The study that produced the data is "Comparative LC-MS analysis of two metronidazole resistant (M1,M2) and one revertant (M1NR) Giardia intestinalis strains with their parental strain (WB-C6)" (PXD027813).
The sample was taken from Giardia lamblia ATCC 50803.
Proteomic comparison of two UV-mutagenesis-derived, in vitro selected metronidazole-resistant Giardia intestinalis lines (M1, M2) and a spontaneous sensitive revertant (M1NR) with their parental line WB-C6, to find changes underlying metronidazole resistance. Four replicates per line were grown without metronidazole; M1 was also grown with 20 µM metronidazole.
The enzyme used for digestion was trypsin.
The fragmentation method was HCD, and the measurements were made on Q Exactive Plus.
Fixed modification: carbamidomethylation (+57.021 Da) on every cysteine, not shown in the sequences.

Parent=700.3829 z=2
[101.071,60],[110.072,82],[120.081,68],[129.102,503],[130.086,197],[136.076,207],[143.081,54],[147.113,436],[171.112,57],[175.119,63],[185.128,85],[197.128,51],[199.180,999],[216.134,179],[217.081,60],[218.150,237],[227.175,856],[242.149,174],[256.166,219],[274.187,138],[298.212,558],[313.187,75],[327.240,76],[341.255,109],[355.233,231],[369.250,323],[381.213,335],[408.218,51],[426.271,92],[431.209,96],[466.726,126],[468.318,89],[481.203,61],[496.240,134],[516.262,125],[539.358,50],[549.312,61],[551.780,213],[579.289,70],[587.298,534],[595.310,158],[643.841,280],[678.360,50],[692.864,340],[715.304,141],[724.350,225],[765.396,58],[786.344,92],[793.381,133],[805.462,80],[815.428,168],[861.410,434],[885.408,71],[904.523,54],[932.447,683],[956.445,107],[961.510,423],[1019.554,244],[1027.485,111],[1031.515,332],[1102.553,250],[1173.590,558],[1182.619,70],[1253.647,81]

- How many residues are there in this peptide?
  13 residues long.

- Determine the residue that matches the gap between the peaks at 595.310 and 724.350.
  The spacing comes out at 129.040. That corresponds to glutamate (E), residue mass 129.043.

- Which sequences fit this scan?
  ILAAVAHEVDYAK - near certain, 99%

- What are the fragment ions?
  [(199.180, "a2+"), (227.175, "b2+"), (932.447, "y8+"), (298.212, "b3+"), (1173.590, "y11+"), (587.298, "y11++"), (129.102, "y1-H2O+"), (147.113, "y1+"), (861.410, "y7+"), (381.213, "y3+"), (1031.515, "y9+"), (369.250, "b4+"), (643.841, "y12++"), (1102.553, "y10+"), (1019.554, "b10+"), (218.150, "y2+"), (355.233, "internal-LAAV"), (724.350, "y6+"), (256.166, "internal-LAA"), (551.780, "y10++"), (136.076, "imm(Y)"), (130.086, "y1-NH3+"), (242.149, "internal-AAV"), (595.310, "y5+"), (496.240, "y4+"), (466.726, "y8++"), (516.262, "y9++"), (341.255, "a4+"), (431.209, "y7++"), (468.318, "b5+"), (185.128, "internal-LA"), (110.072, "imm(H)"), (1253.647, "b12+"), (805.462, "b8+"), (313.187, "internal-AAVA"), (1182.619, "b11+"), (481.203, "internal-HEVD"), (171.112, "internal-AV"), (904.523, "b9+"), (143.081, "internal-AA"), (539.358, "b6+")]

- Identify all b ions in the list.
  b2, b3, b4, b5, b6, b8, b9, b10, b11 and b12.

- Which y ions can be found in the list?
  y1, y2, y3, y4, y5, y6, y7, y8, y9, y10, y11 and y12.

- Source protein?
  60S ribosomal protein L7a (GL50803_0017244, A8BLL7, Giardia intestinalis), residues 195 to 207.